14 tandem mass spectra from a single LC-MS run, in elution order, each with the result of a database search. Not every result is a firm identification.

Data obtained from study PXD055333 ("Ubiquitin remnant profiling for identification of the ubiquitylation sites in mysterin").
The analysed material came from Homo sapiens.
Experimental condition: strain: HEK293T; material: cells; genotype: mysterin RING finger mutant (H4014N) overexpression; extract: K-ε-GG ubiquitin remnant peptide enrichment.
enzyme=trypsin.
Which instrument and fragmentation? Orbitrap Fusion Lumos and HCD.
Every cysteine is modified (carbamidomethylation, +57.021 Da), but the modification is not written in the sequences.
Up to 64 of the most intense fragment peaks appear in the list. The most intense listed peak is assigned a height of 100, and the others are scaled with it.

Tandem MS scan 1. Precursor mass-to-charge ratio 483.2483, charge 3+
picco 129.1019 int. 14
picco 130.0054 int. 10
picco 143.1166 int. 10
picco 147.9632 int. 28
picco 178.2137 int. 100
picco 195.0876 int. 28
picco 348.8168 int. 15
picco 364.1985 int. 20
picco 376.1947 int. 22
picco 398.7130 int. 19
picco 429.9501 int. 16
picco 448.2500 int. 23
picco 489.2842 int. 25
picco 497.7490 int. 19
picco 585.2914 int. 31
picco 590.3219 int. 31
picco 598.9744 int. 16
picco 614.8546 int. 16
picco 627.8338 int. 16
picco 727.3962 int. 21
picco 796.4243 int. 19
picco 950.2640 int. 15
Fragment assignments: 195.0876 -> b2; 364.1985 -> y7++; 376.1947 -> y4; 489.2842 -> y5; 497.7490 -> y9-NH3++; 585.2914 -> b10-NH3++; 590.3219 -> y6; 727.3962 -> y7
Best hit: GHK(+114.04)FHHTIGGSR
Posterior probability: 0.90
Error: +0.1 ppm; Intensity explained: 38%; From protein: Large ribosomal subunit protein eL15 (RPL15, P61313)

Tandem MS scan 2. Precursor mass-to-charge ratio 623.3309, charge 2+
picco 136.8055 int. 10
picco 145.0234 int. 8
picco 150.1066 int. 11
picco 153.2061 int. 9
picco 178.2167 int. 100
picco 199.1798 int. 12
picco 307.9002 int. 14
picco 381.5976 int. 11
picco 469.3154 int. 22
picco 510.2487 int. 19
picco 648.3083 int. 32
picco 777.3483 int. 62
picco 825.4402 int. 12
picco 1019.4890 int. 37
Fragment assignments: 199.1798 -> a2; 469.3154 -> b3; 510.2487 -> y8++; 648.3083 -> y6; 777.3483 -> y7; 1019.4890 -> y8
Best hit: LLK(+114.04)EGSSNQR
Posterior probability: 0.90
Error: -0.1 ppm; Intensity explained: 51%; From protein: Eukaryotic translation initiation factor 4 gamma 1 (EIF4G1, Q04637)

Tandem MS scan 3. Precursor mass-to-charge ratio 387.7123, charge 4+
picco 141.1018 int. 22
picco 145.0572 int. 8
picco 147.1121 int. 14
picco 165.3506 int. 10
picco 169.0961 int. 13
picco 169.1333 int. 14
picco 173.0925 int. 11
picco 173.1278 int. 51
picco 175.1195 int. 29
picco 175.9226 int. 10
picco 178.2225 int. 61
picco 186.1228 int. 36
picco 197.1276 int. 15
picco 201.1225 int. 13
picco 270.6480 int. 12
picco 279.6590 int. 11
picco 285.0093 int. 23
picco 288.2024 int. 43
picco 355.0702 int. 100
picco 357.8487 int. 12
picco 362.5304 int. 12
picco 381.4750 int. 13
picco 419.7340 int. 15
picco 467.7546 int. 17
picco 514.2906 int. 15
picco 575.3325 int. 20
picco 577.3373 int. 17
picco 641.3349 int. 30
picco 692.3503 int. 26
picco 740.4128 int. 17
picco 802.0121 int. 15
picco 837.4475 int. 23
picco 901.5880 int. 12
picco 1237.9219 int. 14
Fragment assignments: 175.1195 -> y1; 186.1228 -> b2++; 270.6480 -> y4++; 288.2024 -> y2; 467.7546 -> y8++; 641.3349 -> y5; 740.4128 -> y6; 837.4475 -> y7
Best hit: K(+114.04)KQDPPVTHDLR
Posterior probability: 0.70
Also possible: KK(+114.04)QDPPVTHDLR (0.25)
Localization is not certain.
From protein: DnaJ homolog subfamily B member 1 (DNAJB1, P25685)

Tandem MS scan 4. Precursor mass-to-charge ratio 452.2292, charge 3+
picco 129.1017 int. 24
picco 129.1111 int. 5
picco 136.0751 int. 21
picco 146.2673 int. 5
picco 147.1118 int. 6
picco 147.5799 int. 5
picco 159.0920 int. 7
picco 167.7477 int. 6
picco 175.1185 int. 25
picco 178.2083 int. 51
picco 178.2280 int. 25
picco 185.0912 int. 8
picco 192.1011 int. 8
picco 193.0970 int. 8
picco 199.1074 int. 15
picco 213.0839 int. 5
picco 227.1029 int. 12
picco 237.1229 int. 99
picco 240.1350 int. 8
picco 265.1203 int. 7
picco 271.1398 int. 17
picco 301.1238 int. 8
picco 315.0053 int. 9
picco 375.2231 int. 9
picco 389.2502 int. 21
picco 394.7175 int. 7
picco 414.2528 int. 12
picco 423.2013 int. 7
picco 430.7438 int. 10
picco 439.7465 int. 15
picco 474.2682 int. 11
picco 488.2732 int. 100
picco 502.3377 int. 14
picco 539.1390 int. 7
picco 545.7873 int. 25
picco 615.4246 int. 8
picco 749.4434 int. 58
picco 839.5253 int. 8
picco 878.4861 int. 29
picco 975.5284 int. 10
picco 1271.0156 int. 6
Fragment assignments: 136.0751 -> immonium Y; 175.1185 -> y1; 199.1074 -> int. PE-CO; 227.1029 -> int. PE; 237.1229 -> a2; 265.1203 -> b2; 375.2231 -> y5++; 430.7438 -> y6-H2O++; 439.7465 -> y6++; 488.2732 -> y7++; 545.7873 -> y8++; 749.4434 -> y5; 878.4861 -> y6
Best hit: TYDPEGFK(+114.04)KR
Posterior probability: 0.70
Also possible: TYDPEGFKK(+114.04)R (0.30)
Localization is not certain.

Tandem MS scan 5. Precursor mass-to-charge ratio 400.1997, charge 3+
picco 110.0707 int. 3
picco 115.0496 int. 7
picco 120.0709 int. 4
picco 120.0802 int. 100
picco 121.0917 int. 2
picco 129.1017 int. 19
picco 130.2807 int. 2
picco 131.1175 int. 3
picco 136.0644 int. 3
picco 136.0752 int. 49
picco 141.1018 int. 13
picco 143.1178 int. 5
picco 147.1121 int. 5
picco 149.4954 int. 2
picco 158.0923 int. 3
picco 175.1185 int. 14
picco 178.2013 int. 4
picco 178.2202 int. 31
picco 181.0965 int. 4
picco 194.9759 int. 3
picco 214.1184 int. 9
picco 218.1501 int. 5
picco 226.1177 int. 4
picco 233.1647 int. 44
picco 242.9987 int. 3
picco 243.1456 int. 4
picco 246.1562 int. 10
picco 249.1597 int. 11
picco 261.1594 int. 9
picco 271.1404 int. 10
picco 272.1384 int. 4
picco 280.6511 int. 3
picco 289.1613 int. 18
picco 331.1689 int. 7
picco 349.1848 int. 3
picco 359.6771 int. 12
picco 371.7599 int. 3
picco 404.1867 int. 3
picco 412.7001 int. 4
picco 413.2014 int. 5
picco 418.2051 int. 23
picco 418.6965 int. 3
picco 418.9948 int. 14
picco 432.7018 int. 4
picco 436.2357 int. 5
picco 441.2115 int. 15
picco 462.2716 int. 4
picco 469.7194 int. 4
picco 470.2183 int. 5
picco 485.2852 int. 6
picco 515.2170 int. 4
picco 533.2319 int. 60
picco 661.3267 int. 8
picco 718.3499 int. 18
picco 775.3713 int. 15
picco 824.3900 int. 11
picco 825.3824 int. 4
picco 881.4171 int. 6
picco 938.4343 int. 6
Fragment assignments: 120.0802 -> immonium F; 136.0752 -> immonium Y; 158.0923 -> y1-NH3; 175.1185 -> y1; 233.1647 -> a2; 243.1456 -> b2-H2O; 261.1594 -> b2; 272.1384 -> y2-NH3; 289.1613 -> y2; 418.2051 -> y3; 469.7194 -> y6++; 470.2183 -> y6++ isotope; 515.2170 -> y4-H2O; 533.2319 -> y4; 775.3713 -> y5; 938.4343 -> y6
Best hit: FLYK(+114.04)DENR
Posterior probability: 0.99
Error: -0.5 ppm; Intensity explained: 55%; From protein: RNA-binding protein 12B (RBM12B, Q8IXT5)

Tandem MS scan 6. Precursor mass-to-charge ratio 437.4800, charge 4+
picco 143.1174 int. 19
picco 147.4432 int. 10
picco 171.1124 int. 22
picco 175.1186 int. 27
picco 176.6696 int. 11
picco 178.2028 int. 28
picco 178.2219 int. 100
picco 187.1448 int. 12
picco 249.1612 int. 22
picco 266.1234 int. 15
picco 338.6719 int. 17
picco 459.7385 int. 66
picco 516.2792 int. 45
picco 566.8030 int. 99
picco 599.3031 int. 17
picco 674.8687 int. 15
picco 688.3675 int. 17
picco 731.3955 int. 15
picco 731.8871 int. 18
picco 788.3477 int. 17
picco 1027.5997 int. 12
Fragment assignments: 143.1174 -> a2; 171.1124 -> b2; 175.1186 -> y1; 338.6719 -> y5++; 459.7385 -> y7++; 516.2792 -> y8++; 566.8030 -> y9++; 731.3955 -> y11++; 788.3477 -> y6-NH3
Best hit: VADSK(+114.04)TLLESERER
Posterior probability: 0.99
Error: +0.1 ppm; Intensity explained: 54%; From protein: Ribonuclease H2 subunit A (RNASEH2A, O75792)

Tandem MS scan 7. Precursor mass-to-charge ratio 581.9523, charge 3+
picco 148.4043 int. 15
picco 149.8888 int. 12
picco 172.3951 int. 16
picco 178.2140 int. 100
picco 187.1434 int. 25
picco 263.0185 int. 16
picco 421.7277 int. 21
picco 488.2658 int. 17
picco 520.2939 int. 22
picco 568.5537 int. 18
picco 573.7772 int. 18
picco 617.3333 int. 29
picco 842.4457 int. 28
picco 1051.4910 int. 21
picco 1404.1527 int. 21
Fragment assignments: 421.7277 -> y8++; 617.3333 -> y6; 842.4457 -> y8
Best hit: (-17.03)-QQEQK(+114.04)YPQGVASQR
Posterior probability: 0.60

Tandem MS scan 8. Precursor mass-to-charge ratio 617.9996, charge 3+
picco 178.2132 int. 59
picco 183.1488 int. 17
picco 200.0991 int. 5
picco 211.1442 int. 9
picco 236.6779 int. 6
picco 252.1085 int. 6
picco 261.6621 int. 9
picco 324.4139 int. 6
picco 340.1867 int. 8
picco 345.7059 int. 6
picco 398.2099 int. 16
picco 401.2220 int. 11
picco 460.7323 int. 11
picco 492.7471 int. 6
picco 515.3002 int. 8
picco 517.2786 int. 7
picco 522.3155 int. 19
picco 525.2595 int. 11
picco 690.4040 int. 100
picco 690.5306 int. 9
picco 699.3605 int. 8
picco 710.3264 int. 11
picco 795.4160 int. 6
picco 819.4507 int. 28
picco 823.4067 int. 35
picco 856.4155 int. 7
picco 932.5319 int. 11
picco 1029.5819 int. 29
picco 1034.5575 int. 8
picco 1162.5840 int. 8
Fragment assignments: 183.1488 -> int. IP-CO; 211.1442 -> int. IP; 252.1085 -> b2; 261.6621 -> y4++; 340.1867 -> int. EIP; 345.7059 -> y6++; 401.2220 -> y7-H2O++; 460.7323 -> b7++; 515.3002 -> y9++; 517.2786 -> b8++; 522.3155 -> y4; 690.4040 -> y6; 710.3264 -> b5; 795.4160 -> a6; 819.4507 -> y7; 823.4067 -> b6; 932.5319 -> y8; 1029.5819 -> y9; 1162.5840 -> b9
Best hit: HNSK(+114.04)EIPIEPAPHLR
Posterior probability: 0.99
Error: +1.0 ppm; Intensity explained: 71%; From protein: E3 ubiquitin-protein ligase Midline-1 (MID1, O15344)

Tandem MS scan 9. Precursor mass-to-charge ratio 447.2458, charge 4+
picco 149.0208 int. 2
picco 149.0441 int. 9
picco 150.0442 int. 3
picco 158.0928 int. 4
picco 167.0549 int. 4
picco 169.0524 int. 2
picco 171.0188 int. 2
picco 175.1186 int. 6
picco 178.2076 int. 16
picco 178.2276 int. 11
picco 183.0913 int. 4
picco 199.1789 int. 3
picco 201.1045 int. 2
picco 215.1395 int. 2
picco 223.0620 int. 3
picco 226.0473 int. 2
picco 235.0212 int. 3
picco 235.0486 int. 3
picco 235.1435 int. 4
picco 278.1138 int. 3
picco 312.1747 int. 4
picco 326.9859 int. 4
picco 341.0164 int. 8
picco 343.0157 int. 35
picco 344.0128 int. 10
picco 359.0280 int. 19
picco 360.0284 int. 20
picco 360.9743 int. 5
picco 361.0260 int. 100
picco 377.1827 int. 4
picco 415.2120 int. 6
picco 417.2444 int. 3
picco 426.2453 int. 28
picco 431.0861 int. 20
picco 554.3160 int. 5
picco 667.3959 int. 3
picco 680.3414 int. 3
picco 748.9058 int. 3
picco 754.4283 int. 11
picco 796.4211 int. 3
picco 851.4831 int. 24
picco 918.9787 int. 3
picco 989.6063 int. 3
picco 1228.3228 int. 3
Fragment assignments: 158.0928 -> y1-NH3; 175.1186 -> y1; 235.1435 -> a2; 312.1747 -> y2; 377.1827 -> b3; 417.2444 -> y6-H2O++; 426.2453 -> y6++; 554.3160 -> y3; 667.3959 -> y4; 754.4283 -> y5; 851.4831 -> y6
Best hit: VYNASSTIVPSLK(+114.04)HR
Posterior probability: 0.99
Error: +0.4 ppm; Intensity explained: 23%; From protein: Aladin (AAAS, Q9NRG9)

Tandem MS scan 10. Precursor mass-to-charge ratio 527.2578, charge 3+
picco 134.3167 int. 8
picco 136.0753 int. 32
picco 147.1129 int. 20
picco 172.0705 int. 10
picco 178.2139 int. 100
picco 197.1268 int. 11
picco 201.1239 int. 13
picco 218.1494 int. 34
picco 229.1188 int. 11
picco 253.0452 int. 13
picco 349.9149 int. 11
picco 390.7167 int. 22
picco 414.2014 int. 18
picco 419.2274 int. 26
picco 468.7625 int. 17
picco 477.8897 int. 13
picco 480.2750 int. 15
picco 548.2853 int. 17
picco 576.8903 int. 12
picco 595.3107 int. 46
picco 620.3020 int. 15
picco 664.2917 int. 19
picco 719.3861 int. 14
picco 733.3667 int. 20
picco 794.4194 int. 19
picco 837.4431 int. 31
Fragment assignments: 136.0753 -> immonium Y; 147.1129 -> y1; 172.0705 -> b2; 201.1239 -> y2-NH3; 218.1494 -> y2; 229.1188 -> int. DL; 419.2274 -> y6++; 468.7625 -> y7++; 480.2750 -> y4; 595.3107 -> y5; 620.3020 -> int. VK(+114.04)DY; 733.3667 -> y12++; 837.4431 -> y6
Best hit: NGDLDEVK(+114.04)DYVAK
Posterior probability: 0.99
Error: -0.6 ppm; Intensity explained: 51%; From protein: Myotrophin (MTPN, P58546)

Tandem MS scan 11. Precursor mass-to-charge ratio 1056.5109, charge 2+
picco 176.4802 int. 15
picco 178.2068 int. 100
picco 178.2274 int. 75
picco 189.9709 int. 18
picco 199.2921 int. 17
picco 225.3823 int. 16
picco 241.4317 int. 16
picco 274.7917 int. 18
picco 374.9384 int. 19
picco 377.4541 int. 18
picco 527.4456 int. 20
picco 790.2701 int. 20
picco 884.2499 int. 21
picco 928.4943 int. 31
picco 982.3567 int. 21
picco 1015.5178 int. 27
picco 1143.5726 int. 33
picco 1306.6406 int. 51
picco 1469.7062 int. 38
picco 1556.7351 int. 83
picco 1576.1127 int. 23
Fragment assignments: 928.4943 -> y7; 1015.5178 -> y8; 1143.5726 -> y9; 1306.6406 -> y10; 1469.7062 -> y11; 1556.7351 -> y12
Best hit: GANAK(+114.04)SYYQSSVQYLYR
Posterior probability: 0.90
Error: +0.0 ppm; Intensity explained: 39%; From protein: Dynein axonemal assembly factor 5 (DNAAF5, Q86Y56)

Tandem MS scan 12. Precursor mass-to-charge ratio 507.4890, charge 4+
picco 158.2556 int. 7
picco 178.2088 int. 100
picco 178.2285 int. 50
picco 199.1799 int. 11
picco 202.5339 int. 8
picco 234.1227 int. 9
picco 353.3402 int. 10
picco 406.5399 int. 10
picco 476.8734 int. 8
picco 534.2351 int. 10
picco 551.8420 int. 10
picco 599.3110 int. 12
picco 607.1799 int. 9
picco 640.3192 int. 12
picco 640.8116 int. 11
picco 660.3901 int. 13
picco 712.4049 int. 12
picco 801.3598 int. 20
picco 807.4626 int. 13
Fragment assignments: 234.1227 -> a2; 534.2351 -> y8++; 640.3192 -> y10++; 801.3598 -> y6
Best hit: NFDEK(+114.04)LVEHFCAEFK
Posterior probability: 0.60

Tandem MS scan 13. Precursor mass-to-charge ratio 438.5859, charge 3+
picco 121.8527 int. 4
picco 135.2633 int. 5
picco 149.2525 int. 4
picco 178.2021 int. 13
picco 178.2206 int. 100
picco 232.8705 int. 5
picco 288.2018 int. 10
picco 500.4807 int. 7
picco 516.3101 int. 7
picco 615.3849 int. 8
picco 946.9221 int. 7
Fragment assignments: 288.2018 -> y2; 516.3101 -> y4; 615.3849 -> y5
Best hit: DDLLK(+114.04)VIDLR
Posterior probability: 0.90
Error: +0.6 ppm; Intensity explained: 15%; From protein: Autophagy-related protein 16-1 (ATG16L1, Q676U5)

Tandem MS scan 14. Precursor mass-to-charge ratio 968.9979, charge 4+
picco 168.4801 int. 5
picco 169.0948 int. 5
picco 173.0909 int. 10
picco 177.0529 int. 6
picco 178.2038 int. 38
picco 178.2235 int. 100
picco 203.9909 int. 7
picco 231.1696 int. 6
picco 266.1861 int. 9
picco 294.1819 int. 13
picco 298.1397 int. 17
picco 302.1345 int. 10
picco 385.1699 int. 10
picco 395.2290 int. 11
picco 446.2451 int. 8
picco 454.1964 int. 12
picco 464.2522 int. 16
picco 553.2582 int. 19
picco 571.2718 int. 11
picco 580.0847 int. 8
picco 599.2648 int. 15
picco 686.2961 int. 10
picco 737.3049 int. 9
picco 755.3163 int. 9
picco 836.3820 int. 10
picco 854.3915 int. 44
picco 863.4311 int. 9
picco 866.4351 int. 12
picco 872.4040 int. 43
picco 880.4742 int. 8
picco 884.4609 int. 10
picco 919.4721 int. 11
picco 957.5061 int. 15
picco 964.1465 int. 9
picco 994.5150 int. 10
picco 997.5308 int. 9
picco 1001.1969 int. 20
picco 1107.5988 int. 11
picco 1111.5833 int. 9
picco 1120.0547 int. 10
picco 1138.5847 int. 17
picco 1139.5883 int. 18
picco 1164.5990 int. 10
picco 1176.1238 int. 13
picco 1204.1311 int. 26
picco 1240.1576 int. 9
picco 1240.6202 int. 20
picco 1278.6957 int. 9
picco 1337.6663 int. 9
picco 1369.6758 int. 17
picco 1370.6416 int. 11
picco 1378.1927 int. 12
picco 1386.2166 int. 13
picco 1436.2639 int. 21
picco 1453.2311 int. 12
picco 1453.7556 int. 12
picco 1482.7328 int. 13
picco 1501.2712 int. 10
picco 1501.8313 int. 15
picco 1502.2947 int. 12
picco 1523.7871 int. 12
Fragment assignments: 173.0909 -> b2; 231.1696 -> y2; 294.1819 -> int. VPP; 298.1397 -> int. AEP; 302.1345 -> b3; 385.1699 -> int. PAES; 395.2290 -> int. PPVT; 571.2718 -> a6; 599.2648 -> b6; 686.2961 -> b7; 755.3163 -> b8-H2O; 854.3915 -> b9-H2O; 866.4351 -> y8-H2O; 872.4040 -> b9; 884.4609 -> y8; 919.4721 -> y15++; 997.5308 -> y9; 1001.1969 -> y27+++; 1111.5833 -> y10; 1204.1311 -> y21++; 1240.6202 -> y11; 1369.6758 -> y12; 1482.7328 -> y13; 1501.2712 -> y27++; 1523.7871 -> b16
Best hit: TAEPAESSVPPVTSIGIDNLGLK(+114.04)LEENLQETHSAVL
Posterior probability: 0.90
Error: -1.7 ppm; Intensity explained: 42%; From protein: Solute carrier family 35 member F2 (SLC35F2, Q8IXU6)